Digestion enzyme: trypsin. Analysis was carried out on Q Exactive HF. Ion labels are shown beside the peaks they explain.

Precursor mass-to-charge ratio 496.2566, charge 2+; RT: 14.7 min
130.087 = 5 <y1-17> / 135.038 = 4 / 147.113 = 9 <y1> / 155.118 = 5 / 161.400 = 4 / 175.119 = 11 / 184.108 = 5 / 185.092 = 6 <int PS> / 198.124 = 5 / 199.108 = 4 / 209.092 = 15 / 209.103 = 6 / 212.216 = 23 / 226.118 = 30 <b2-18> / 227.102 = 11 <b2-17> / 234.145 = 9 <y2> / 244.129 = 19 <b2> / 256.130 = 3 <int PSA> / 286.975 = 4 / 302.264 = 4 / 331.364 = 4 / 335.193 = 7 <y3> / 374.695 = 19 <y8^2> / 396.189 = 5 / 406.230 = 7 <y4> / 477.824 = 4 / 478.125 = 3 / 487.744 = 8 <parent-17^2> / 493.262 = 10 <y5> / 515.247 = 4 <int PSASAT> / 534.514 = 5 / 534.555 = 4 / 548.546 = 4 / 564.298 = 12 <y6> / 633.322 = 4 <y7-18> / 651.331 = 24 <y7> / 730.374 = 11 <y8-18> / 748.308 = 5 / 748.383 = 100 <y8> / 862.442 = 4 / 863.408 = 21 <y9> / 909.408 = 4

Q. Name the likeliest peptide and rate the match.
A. KDPSASATSK (99%)

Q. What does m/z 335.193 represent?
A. m/z 335.193 represents y3, namely the last 3 residues (TSK), charge 1+.

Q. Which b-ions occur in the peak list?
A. b2.

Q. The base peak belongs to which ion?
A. m/z 748.383 is y8: the last 8 residues (PSASATSK), charge 1+.